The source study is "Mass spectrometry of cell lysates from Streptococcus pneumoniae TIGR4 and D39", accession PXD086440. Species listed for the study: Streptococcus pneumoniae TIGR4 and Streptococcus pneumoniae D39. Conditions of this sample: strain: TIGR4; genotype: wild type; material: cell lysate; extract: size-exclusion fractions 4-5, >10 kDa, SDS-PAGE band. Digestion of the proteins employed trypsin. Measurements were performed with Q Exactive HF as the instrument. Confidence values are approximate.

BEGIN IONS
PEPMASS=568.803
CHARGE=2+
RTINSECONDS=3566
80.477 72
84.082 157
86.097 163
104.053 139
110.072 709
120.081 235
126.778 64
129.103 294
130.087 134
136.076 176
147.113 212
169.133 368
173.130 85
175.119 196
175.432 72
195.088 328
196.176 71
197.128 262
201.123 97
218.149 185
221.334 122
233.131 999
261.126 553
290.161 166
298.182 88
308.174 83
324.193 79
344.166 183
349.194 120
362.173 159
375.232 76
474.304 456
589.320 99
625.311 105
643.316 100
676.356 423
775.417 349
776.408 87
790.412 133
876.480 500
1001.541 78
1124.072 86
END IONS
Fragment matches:
ion	m/z
y1 +R	175.119
y3 +SL	375.232
y4 +V	474.304
y5 +D	589.320
y6 +S	676.356
y7 +V	775.417
y8 +T	876.480
b2 +M[Oxidation]L	261.126
b3 +T	362.173
b2-CH4SO	197.128
b3-H2O	344.166
a2	233.131
internal TV-CO	173.130
internal TV	201.123
immonium L/I	86.097
immonium M	104.053
Best candidate: M[Oxidation]LTVSDVSLR (firm)
Mods: oxidation on M1
Calculated mass: 1135.5907 Da
Share of listed intensity explained: 52%
Backbone bonds with an ion: 7 of 9
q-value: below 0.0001
Residues the ladder does not order: M1-L2, S8-L9